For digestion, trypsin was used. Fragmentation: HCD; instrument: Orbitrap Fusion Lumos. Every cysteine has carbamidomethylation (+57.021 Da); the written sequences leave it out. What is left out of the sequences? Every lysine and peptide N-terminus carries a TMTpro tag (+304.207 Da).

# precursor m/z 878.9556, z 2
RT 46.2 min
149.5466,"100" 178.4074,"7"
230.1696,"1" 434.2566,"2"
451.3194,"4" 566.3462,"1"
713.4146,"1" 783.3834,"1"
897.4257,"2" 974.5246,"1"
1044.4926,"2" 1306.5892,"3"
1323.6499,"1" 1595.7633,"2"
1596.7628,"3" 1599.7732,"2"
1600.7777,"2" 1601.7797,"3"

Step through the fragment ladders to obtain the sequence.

Precursor (2+) at m/z 878.9556: neutral mass 1755.897 Da.

y series | from C-terminus | start H2O + H+ (19.018):
y1 451.3194: +432.3016 = K(+304.21)
y2 566.3462: +115.0268 = D
y3 713.4146: +147.0684 = F
y5 974.5246: +261.1100 = a gap, perhaps F + N
y? 1323.6499: +349.1253 = a gap, perhaps W + Y
What is left from the last y ion to MH+: 433.25 = E with the terminal +304.21

We read the b series from the N-terminus, starting from a proton (1.007):
b1 434.2566: +433.2493 = E with the terminal +304.21
b? 783.3834: +349.1268 = a gap, perhaps W + Y
b? 897.4257: +114.0423 = N
b? 1044.4926: +147.0669 = F
b? 1306.5892: +262.0966 = a gap, perhaps D + F, or M + M
Subtract the last b ion from the whole peptide (MH+, less water): 432.30 = K(+304.21)

The steps fix E[349.1268 Da]NFFDK, where a mass stands for residues that they leave open.

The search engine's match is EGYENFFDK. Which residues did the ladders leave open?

GYE accounts for the 349.1268 gap (calc. 349.127).
The peptide's calculated mass is 1755.896 Da.

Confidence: 90%
Peaks accounted for:
* 451.3194 = y1
* 1306.5892 = b8
* 434.2566 = b1
* 897.4257 = b5
* 1044.4926 = b6
* 1323.6499 = y8
* 713.4146 = y3
* 783.3834 = b4
* 974.5246 = y5
* 566.3462 = y2